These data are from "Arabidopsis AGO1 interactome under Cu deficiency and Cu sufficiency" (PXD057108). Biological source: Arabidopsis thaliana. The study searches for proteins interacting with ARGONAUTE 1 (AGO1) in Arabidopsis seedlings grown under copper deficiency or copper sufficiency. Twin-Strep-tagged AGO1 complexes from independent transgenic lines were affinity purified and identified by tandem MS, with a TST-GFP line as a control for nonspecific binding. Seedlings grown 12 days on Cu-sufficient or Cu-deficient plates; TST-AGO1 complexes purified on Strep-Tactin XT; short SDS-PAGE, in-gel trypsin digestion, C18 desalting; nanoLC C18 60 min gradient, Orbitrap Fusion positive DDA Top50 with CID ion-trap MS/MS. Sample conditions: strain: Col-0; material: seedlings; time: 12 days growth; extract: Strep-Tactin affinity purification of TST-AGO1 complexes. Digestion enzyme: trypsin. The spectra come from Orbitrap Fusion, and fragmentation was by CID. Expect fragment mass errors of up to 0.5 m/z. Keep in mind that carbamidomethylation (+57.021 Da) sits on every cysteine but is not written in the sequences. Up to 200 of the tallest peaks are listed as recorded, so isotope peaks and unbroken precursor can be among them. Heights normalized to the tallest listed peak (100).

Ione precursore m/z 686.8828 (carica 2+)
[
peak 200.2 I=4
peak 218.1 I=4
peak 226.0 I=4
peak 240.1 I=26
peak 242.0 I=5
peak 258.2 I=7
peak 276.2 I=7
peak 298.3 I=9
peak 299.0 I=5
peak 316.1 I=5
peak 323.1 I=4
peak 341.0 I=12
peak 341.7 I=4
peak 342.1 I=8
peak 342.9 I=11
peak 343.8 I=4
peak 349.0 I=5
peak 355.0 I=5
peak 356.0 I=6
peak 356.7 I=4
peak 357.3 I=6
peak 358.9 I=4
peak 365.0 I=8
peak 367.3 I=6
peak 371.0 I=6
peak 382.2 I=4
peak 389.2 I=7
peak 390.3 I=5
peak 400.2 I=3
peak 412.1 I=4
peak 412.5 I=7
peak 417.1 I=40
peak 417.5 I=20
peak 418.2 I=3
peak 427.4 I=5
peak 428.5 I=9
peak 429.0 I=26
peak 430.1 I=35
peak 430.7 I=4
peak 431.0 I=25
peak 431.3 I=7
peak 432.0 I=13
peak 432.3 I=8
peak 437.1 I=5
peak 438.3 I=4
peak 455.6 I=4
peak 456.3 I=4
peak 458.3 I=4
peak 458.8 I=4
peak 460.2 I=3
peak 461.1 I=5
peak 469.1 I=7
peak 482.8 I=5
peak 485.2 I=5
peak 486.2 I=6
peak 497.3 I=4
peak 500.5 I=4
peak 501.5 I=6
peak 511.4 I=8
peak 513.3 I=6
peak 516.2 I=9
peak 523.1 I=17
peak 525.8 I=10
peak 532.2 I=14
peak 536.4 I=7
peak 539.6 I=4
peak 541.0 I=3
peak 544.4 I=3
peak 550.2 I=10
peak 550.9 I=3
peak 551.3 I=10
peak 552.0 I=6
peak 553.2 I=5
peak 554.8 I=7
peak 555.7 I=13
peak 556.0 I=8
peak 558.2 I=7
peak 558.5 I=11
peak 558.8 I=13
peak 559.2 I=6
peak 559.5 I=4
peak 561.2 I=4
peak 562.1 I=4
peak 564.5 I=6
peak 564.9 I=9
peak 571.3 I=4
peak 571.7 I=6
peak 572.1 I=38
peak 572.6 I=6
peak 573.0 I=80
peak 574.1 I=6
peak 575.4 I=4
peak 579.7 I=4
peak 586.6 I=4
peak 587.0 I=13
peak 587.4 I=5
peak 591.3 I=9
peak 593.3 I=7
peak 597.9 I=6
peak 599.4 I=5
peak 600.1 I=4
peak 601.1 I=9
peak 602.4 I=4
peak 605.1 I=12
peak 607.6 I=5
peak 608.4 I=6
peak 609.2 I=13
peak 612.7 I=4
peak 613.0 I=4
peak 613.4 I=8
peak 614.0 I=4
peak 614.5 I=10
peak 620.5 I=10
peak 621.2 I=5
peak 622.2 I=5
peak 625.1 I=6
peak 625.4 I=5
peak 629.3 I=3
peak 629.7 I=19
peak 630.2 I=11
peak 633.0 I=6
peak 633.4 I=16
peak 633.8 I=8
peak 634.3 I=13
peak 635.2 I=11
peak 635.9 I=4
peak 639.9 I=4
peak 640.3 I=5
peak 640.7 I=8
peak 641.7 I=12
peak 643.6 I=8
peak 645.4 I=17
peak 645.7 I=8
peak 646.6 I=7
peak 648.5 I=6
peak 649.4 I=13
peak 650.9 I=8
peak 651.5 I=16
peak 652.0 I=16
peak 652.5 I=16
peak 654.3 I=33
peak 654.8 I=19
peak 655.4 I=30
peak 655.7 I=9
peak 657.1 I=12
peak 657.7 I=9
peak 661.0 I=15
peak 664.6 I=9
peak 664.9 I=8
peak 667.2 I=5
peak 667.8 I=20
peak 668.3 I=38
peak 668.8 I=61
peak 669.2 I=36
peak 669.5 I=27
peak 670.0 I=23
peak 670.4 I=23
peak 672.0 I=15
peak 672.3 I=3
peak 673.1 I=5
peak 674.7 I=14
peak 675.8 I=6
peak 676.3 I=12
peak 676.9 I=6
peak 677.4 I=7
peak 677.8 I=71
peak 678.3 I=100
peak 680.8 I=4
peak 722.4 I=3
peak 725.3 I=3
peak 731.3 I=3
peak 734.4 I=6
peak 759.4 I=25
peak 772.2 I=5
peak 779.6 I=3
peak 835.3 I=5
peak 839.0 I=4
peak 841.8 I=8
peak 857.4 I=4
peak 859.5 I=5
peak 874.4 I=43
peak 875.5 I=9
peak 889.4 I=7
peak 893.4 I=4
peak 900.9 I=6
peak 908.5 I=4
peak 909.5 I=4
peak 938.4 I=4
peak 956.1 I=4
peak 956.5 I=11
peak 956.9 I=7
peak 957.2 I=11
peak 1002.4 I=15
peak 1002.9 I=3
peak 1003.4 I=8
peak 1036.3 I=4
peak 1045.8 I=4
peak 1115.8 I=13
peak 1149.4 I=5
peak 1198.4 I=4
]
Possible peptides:
- GTVLKDNLDGKGR: very high
Molecular formula: C57H101N19O20; Theoretical neutral mass: 1371.7470 Da; Intensity explained: 16%; Bond coverage: 7 of 12; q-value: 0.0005
Ions assigned: 417.1: y(4) | 532.2: y(5) | 645.4: y(6) | 759.4: y(7) | 874.4: y(8) | 1002.4: y(9) | 558.5: y(10)(2+) | 258.2: b(3) | 956.5: b(9) | 857.4: y(8)-17 | 240.1: b(3)-18 | 678.3: p-18(2+) | 875.5: y(8) isotope